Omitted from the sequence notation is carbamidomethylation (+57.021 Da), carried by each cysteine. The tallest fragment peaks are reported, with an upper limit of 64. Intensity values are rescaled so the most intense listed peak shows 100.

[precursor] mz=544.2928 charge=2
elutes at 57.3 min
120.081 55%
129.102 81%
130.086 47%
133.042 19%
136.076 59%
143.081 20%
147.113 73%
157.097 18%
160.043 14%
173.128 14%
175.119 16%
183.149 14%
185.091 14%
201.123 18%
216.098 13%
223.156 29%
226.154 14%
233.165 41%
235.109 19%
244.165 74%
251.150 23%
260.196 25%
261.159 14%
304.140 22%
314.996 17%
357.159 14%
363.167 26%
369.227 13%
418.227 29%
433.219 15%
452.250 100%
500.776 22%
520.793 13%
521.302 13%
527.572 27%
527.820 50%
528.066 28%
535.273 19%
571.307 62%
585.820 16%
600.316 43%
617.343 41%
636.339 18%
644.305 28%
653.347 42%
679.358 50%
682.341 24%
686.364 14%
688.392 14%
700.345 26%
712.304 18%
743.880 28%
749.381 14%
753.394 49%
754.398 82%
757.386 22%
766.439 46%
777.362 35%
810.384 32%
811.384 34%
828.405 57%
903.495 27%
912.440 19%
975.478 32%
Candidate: SPHIETYLK
Confidence: 0.99
Mods: none
Share of listed intensity explained: 30%
Bond coverage: 6 of 8
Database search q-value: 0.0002
Protein's organism: Homo sapiens
Observed mass: 1086.571 Da
Residues the ladder does not order: E5-Y7
Peak assignments: 129.102 is y1-18 | 130.086 is y1-17 | 136.076 is Imm-Y | 147.113 is y1 | 157.097 is a2 | 185.091 is b2 | 260.196 is y2 | 304.140 is b3-18 | 452.250 is y7^2 | 500.776 is y8^2 | 653.347 is y5 | 766.439 is y6 | 810.384 is b7-18 | 903.495 is y7

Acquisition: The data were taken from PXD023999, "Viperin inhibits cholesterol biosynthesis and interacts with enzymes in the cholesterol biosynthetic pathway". Sample origin: Homo sapiens. Conditions of this sample: strain: HEK293T; material: cells; genotype: 3x-FLAG empty vector; treatment: anti-FLAG pull-down; extract: anti-FLAG immunoprecipitation. The proteins underwent trypsin digestion. Note that the data were acquired on Orbitrap Fusion with HCD fragmentation.